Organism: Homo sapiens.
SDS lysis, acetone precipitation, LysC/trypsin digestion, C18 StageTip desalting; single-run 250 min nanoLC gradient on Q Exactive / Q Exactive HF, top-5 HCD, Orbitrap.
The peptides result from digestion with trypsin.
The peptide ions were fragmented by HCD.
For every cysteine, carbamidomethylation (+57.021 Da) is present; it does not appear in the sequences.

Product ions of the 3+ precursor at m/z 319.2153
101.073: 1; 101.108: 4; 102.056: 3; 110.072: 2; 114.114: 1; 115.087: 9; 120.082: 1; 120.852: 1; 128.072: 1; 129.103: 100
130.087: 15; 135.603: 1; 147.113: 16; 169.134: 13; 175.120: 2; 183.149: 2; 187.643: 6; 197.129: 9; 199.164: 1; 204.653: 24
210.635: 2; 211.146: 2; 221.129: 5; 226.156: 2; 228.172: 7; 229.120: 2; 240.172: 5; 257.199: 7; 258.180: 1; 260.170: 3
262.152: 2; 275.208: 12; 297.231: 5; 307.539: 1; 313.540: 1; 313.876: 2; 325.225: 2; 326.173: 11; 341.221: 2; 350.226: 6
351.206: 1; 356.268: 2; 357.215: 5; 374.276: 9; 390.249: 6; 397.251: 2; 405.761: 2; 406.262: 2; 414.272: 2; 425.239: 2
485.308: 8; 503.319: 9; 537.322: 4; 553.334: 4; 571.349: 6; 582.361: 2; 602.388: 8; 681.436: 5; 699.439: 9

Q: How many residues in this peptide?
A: A total of 8 residues.

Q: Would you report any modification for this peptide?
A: No.

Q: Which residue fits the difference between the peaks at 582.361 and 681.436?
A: Gap: 99.075 | Match: valine (V) | Residue mass: 99.068

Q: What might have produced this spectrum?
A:
- KKPVEVKK (prob. 0.99)

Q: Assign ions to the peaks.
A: {"101.108": "a1", "102.056": "immonium E", "129.103": "b2++", "130.087": "y1-NH3", "147.113": "y1", "169.134": "int(PV-CO)", "187.643": "y3++", "197.129": "int(PV)", "226.156": "int(KP)", "228.172": "int(VK)", "229.120": "int(VE)", "240.172": "b2-NH3", "257.199": "b2", "258.180": "y2-NH3", "275.208": "y2", "313.540": "prec-NH3+++", "325.225": "int(KPV)", "326.173": "int(PVE)", "341.221": "b6++", "350.226": "y6++", "356.268": "y3-H2O", "357.215": "int(EVK)", "374.276": "y3", "405.761": "y7-NH3++", "414.272": "y7++", "425.239": "int(PVEV)", "485.308": "y4-H2O", "503.319": "y4", "553.334": "int(PVEVK)", "582.361": "b5", "602.388": "y5", "681.436": "b6", "699.439": "y6"}

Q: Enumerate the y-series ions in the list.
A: y1, y2, y3, y4, y5, y6 and y7.

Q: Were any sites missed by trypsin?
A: The peptide has 2, after K1 and K7.

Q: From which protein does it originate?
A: FACT complex subunit SSRP1 (SSRP1, Q08945), residues 533 to 540.